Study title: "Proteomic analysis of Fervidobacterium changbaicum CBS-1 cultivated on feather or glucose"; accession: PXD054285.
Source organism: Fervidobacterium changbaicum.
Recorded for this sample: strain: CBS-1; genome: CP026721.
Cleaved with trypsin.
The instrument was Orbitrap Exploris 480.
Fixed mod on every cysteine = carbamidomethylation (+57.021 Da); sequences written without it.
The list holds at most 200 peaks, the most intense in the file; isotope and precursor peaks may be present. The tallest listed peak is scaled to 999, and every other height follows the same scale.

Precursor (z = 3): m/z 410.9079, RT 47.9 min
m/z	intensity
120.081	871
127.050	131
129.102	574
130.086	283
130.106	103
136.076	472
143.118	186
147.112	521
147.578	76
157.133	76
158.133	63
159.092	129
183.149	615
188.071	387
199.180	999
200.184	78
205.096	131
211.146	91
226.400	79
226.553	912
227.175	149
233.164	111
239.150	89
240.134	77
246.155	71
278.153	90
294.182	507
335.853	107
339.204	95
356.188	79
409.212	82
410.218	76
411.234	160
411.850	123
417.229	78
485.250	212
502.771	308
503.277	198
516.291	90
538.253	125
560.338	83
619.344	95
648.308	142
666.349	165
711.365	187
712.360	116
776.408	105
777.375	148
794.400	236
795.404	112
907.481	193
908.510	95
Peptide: LLPLQKEDFK [0.99]
Precursor mass error: -0.1 ppm; Protein: Pyruvate, phosphate dikinase (CBS1_01605, A0ABX5QQD2); Residues: 600-609; Species: Fervidobacterium changbaicum; Observed mass: 1229.702 Da; Termini: one end was not made by the enzyme
Annotated peaks: 147.112 (y1); 294.182 (y2); 409.212 (y3); 538.253 (y4); 666.349 (y5); 794.400 (y6); 907.481 (y7); 502.771 (y8^2); 227.175 (b2); 129.102 (y1-H2O); 130.086 (y1-NH3); 776.408 (y6-H2O); 777.375 (y6-NH3); 199.180 (a2); 339.204 (int. PLQ); 711.365 (int. PLQKED); 120.081 (F immonium); 130.106 (y1-H2O iso1); 200.184 (a2 iso1); 503.277 (y8^2 iso1); 795.404 (y6 iso1)